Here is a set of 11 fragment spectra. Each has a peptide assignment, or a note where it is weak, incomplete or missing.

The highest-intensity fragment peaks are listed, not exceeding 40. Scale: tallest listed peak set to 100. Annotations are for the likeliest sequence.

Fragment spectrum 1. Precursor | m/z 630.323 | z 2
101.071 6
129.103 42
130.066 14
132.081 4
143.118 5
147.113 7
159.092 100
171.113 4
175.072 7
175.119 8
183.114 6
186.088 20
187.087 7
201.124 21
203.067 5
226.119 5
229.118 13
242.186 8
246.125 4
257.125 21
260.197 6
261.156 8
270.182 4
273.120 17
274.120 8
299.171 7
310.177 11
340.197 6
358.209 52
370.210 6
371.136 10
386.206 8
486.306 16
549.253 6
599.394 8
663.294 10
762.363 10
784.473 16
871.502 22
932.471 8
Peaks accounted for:
- y1-H2O+, 129.103
- y1+, 147.113
- a2+, 201.124
- b2+, 229.118
- b3-H2O+, 310.177
- y5+, 549.253
- y6+, 663.294
- y7+, 762.363
- y9+, 932.471
Peptide: EVVAVVNGTDEK (prob. 0.90)
Chemical formula: C53H90N14O21
Likely co-fragmented peptide: DSWSGQIKPGGK [z=2] - b2+ 203.067, y3+ 261.156, y4+ 358.209, y5+ 486.306, y8+ 784.473, y9+ 871.502

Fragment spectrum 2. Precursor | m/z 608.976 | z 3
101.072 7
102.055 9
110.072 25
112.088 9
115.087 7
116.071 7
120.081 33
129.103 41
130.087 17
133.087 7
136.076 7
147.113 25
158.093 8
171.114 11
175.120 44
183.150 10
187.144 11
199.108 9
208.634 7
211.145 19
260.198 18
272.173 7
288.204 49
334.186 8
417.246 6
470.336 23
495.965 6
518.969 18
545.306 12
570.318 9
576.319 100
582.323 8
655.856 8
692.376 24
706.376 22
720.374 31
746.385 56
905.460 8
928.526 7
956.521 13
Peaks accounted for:
- imm(Q), 101.072
- imm(E), 102.055
- imm(R-NH3), 112.088
- imm(F), 120.081
- y1-NH3+, 158.093
- y1+, 175.120
- y2+, 288.204
- b6-H3PO4++, 334.186
- y3+, 417.246
- y12+++, 495.965
- y4+, 545.306
- precursor-H3PO4+++, 576.319
- b12-H3PO4++, 655.856
- y5+, 692.376
- b13-H3PO4++, 720.374
Peptide: GDS[+79.9663]IRRPSAIFQELR (prob. 0.65); alternatively GDSIRRPS[+79.9663]AIFQELR (prob. 0.25)
The site of the modification is ambiguous.

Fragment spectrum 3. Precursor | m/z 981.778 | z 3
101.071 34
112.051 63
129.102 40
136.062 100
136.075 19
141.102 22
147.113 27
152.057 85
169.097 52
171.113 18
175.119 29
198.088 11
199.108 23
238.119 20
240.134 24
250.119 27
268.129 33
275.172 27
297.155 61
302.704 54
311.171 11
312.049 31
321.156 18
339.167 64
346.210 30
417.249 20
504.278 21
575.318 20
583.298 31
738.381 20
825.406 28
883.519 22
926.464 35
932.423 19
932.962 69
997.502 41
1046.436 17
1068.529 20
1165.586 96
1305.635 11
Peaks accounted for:
- imm(Q), 101.071
- y1-H2O+, 129.102
- imm(Y), 136.075
- y1+, 147.113
- internal APA, 240.134
- y3+, 275.172
- internal PAQ, 297.155
- internal APAA, 311.171
- y4+, 346.210
- y5+, 417.249
- y6+, 504.278
- y7+, 575.318
- y13++, 583.298
- y8+, 738.381
- y9+, 825.406
- y10+, 926.464
- b9+, 932.423
- y11+, 997.502
- b10+, 1046.436
- y12+, 1068.529
- y13+, 1165.586
- y15-H3PO4+, 1305.635
Peptide: TSSASQQNQNPAQPTS[+79.9663]APAATSYASAAGAK (prob. 0.70); alternatively TSSASQQNQNPAQPT[+79.9663]SAPAATSYASAAGAK (prob. 0.20)
The site of the modification is ambiguous.

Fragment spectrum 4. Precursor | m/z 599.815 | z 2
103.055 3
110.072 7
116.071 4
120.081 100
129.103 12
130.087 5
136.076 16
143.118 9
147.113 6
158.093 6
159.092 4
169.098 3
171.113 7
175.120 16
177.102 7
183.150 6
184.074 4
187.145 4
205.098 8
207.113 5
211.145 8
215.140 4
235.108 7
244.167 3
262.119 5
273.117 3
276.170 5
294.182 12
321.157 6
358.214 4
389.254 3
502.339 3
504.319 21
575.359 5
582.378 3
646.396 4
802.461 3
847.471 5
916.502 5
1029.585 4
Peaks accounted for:
- imm(F), 120.081
- y1-H2O+, 129.103
- y1-NH3+, 130.087
- y1+, 147.113
- internal AP, 169.098
- a2+, 177.102
- internal PL-CO, 183.150
- b2+, 205.098
- internal FS-CO, 207.113
- internal PL, 211.145
- internal FS, 235.108
- y2-H2O+, 276.170
- y2+, 294.182
- internal PLF, 358.214
- y3-H2O+, 389.254
- y4+, 504.319
- y5+, 575.359
- y6+, 646.396
- y8+, 847.471
Peptide: FGFSNAAPLFK (prob. 0.99)
Chemical formula: C59H83N13O14

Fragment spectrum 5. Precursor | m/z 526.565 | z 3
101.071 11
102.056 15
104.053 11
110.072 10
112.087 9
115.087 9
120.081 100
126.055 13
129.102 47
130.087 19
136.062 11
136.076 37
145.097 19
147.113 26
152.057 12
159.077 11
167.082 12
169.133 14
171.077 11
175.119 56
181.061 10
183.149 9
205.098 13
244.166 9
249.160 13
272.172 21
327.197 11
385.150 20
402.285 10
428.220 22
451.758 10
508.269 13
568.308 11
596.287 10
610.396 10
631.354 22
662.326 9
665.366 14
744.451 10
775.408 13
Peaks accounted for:
- a1+, 102.056
- imm(R-NH3), 112.087
- imm(Y), 136.076
- y1+, 175.119
- y3+, 402.285
- y8++, 451.758
- y5+, 631.354
- y6+, 744.451
Peptide: ESS[+79.9663]YESALNDVKR (prob. 0.40); alternatively ES[+79.9663]SYESALNDVKR (prob. 0.25); alternatively ESSY[+79.9663]ESALNDVKR (prob. 0.20)
The site of the modification is ambiguous.

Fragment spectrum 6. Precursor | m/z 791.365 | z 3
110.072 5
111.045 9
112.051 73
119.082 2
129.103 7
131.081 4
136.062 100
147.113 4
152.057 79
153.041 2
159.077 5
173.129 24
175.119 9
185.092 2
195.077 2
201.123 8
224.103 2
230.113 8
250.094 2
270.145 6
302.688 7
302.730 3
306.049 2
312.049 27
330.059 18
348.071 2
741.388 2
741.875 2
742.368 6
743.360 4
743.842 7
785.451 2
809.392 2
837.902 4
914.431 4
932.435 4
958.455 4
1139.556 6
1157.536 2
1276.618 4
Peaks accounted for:
- imm(H), 110.072
- a2+, 173.129
- y1+, 175.119
- b2+, 201.123
- b3-H2O+, 270.145
- y12-H2O++, 743.360
- y14++, 809.392
- y15++, 837.902
- y18-H3PO4++, 958.455
- y9+, 1139.556
- y10+, 1276.618
Peptide: SLSAAS[+79.9663]TGGGQVHDQQQQSHIR (prob. 0.60); alternatively SLSAAST[+79.9663]GGGQVHDQQQQSHIR (prob. 0.20); alternatively SLS[+79.9663]AASTGGGQVHDQQQQSHIR (prob. 0.10)
The site of the modification is ambiguous.

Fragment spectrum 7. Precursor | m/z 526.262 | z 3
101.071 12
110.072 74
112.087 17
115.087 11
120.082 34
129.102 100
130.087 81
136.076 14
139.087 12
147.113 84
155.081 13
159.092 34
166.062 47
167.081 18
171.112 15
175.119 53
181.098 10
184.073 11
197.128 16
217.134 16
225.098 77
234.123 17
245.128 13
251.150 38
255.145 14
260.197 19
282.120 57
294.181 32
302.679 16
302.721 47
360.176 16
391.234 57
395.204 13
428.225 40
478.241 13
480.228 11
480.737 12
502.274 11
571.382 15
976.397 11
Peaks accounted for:
- imm(H), 110.072
- y1-H2O+, 129.102
- y1-NH3+, 130.087
- y1+, 147.113
- b2+, 225.098
- y2+, 260.197
- b3+, 282.120
- b4+, 395.204
- b5-H2O+, 478.241
- y5+, 571.382
Peptide: SHGITTGNAS[+79.9663]PTLIK (prob. 0.85)
Chemical formula: C64H110N19O25P

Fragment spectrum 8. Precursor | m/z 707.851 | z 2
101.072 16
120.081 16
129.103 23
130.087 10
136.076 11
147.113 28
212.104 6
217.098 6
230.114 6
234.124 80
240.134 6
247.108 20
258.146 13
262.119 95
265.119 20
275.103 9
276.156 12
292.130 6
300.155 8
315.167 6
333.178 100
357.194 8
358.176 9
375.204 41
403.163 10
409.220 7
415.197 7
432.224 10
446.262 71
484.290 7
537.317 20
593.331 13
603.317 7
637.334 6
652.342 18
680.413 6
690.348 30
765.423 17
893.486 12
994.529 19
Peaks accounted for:
- imm(Q), 101.072
- y1-H2O+, 129.103
- y1-NH3+, 130.087
- imm(Y), 136.076
- y1+, 147.113
- a2+, 265.119
- b2-H2O+, 275.103
- internal IDA, 300.155
- b3-H2O+, 403.163
- y4+, 537.317
- y5+, 652.342
- y6+, 765.423
- y7+, 893.486
- y8+, 994.529
Peptide: EYQTQIDAYRK (prob. 0.99)
Chemical formula: C62H95N17O21

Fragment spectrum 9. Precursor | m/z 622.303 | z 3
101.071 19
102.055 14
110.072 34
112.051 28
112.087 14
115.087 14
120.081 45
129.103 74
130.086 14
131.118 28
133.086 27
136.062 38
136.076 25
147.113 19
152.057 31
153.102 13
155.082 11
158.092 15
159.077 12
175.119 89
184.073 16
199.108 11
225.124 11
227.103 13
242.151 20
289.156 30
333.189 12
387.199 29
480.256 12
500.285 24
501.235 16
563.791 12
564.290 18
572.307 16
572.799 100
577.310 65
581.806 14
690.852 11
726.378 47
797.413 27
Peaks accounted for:
- imm(Q), 101.071
- imm(E), 102.055
- imm(R-NH3), 112.087
- imm(F), 120.081
- y1-NH3+, 158.092
- y1+, 175.119
- b2-NH3+, 225.124
- b2+, 242.151
- y3+, 387.199
- b4-H2O+, 480.256
- y4+, 500.285
- y6+, 726.378
- y7+, 797.413
Peptide: LQQQS[+79.9663]AGFKAPEIPDR (prob. 0.90)
Chemical formula: C78H126N23O28P

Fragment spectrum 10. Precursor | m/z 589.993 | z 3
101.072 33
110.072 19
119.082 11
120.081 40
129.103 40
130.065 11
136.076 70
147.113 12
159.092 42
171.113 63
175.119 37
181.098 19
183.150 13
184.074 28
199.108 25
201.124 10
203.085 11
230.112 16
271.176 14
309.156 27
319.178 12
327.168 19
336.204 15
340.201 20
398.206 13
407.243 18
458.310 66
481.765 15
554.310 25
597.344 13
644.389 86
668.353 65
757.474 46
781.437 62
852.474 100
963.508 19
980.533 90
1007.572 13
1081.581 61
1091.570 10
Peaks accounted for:
- a1+, 101.072
- imm(F), 120.081
- imm(Y), 136.076
- imm(W), 159.092
- y1+, 175.119
- y2-NH3+, 271.176
- y4+, 458.310
- b5-NH3+, 597.344
- y5+, 644.389
- y6+, 757.474
- y8+, 1007.572
Peptide: QFKPLM[+15.9949]SYLWGIIR (prob. 0.90)
Chemical formula: C85H130N20O19S

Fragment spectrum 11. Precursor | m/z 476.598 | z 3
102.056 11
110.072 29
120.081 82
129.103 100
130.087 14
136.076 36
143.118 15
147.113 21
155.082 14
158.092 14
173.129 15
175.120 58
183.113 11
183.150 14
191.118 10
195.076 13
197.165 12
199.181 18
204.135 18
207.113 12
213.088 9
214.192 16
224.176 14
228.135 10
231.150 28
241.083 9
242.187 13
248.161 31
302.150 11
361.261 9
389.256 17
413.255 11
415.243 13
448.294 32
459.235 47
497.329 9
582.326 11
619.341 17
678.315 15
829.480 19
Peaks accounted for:
- a1+, 102.056
- y1-H2O+, 129.103
- y1-NH3+, 130.087
- y1+, 147.113
- b2-H2O+, 241.083
- y2+, 248.161
- y7++, 415.243
- y5+, 619.341
- y7+, 829.480
Peptide: EELLNPIKQDTK (prob. 0.90)
Chemical formula: C62H106N16O22

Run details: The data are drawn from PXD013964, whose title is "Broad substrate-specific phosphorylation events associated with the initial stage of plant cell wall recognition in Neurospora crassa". The sample comes from Neurospora crassa. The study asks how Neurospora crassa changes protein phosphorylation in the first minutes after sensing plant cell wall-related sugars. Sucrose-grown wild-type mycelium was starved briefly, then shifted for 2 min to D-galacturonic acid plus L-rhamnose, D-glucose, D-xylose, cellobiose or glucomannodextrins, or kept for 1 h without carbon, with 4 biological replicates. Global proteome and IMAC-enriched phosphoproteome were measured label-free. Protease: trypsin. Instrument: Q Exactive.